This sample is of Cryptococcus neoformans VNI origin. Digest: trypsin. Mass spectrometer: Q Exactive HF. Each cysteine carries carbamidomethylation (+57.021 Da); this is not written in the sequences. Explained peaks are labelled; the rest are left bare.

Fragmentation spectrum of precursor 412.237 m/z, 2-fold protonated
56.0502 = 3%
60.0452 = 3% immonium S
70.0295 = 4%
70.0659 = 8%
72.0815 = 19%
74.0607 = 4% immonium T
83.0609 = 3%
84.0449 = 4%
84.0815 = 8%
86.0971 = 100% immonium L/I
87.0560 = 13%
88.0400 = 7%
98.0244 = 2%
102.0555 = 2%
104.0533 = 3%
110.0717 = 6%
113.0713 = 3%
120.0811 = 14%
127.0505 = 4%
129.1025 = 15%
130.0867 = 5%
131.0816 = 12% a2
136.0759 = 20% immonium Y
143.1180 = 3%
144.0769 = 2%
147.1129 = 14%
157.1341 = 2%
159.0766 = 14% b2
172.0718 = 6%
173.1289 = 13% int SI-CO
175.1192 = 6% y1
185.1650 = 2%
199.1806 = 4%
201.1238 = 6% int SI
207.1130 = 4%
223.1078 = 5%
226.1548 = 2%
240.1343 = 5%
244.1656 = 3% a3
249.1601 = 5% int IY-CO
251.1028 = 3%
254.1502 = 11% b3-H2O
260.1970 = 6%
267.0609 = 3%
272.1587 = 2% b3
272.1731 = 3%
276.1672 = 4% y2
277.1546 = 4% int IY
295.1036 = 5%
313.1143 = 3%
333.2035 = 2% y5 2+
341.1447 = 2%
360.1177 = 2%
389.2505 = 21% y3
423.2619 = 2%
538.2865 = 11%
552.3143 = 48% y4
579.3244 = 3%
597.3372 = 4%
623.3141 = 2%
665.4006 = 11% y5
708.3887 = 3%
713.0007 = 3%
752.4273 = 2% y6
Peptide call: ASIYLTR
Assignment confidence: 99%
Modified residues: none
Formula: C37H62N10O11
Monoisotopic mass: 822.4600 Da
Intensity explained: 56%
Bond coverage: 6 of 6
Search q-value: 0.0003
Source protein: Aspartate aminotransferase (CNAG_06088, J9W2G0)
Taxon: Cryptococcus neoformans
Residues the ladder does not order: none